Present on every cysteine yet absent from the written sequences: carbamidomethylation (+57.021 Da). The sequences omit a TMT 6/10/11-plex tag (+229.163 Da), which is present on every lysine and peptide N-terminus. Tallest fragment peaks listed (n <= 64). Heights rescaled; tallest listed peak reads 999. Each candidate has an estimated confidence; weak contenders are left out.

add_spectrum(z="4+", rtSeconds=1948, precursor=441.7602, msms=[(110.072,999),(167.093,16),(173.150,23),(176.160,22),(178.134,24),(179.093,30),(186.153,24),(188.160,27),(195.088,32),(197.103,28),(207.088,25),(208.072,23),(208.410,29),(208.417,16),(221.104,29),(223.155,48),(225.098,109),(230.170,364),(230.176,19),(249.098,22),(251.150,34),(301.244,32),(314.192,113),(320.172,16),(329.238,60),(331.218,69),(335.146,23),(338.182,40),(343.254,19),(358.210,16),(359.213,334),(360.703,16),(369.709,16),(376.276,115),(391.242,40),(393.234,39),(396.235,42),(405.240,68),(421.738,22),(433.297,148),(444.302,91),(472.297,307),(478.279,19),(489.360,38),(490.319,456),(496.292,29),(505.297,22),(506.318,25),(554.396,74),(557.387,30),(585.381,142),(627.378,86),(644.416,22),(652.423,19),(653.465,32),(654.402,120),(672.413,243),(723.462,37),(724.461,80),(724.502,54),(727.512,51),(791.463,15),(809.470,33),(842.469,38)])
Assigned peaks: y1 +K (376.276), y2 +G (433.297), y3 +G (490.319), y4 +H (627.378), y4^2 (314.192), y6 +SQ (842.469), y6^2 (421.738), y7^2 +I (478.279), b1 +E (359.213), b2 +I (472.297), b3 +I (585.381), b4 +S (672.413), b5 +H (809.470), b5^2 (405.240), b7^2 +IS (505.297), y5-NH3^2 (369.709), b4-H2O (654.402), b5-H2O (791.463), b5-H2O^2 (396.235), b7-H2O^2 (496.292), a1 (331.218), a2 (444.302), a3 (557.387), a4 (644.416), int. HG-CO (167.093), int. HG (195.088), int. SH-CO (197.103), int. SH-H2O (207.088), int. HI-CO (223.155), int. SH (225.098), int. HI (251.150), int. ISH-H2O (320.172), int. ISH (338.182), Imm-H (110.072), intact tag (230.170)
Sequence: EIISHISQHGGK, 0.99
Mods: only the fixed ones
Formula: C72[13C]8H132N20[15N]2O22
Error: +1.2 ppm
Backbone bonds with an ion: 11 of 11
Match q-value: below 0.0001
Order taken from the database: none

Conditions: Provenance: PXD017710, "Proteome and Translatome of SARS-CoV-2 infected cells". This sample is of Homo sapiens origin. Experimental condition: run type: fraction series; material: cells; fraction: 7. Peptides were generated by digestion with trypsin. Peptides were fragmented with HCD and the spectra were recorded on Q Exactive HF.